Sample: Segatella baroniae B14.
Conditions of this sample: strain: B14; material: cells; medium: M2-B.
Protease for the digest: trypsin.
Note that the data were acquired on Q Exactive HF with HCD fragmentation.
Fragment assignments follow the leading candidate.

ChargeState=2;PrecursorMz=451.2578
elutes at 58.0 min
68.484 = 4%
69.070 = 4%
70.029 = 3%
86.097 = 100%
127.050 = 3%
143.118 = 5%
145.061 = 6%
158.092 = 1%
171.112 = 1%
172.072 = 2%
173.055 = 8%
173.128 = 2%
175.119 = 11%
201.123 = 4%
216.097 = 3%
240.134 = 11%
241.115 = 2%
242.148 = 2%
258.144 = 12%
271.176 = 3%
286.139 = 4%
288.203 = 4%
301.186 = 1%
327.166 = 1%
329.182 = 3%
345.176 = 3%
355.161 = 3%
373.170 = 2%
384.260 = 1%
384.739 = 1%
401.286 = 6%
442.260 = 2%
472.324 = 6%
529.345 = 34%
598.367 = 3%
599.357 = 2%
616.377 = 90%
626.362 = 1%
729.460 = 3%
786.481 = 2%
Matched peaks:
y1+ 175.12
y2+ 288.20
y3+ 401.29
y4+ 472.32
y5+ 529.35
y6+ 616.38
y7+ 729.46
y8+ 786.48
b2+ 173.06
b3+ 286.14
b4+ 373.17
y1-NH3+ 158.09
y2-NH3+ 271.18
y3-NH3+ 384.26
y6-H2O+ 598.37
y8-H2O++ 384.74
b4-H2O+ 355.16
a2+ 145.06
a3+ 258.14
a4+ 345.18
GI-CO internal 143.12
GI internal 171.11
IS-CO internal 173.13
IS internal 201.12
SGA internal 216.10
GAL internal 242.15
ISGA internal 329.18
imm(L/I) 86.10
Interpretation: N[Deamidated]GISGALLR [confident, 99%]
Modified residues: deamidation on N1
Elemental formula: C38H68N12O13
Share of listed intensity explained: 90%
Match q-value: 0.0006
Source protein: Sialic acid-specific 9-O-acetylesterase (PBR_0354, D8DY05)
Organism: Segatella baroniae
Observed mass: 900.501 Da
Order not shown by the fragments: none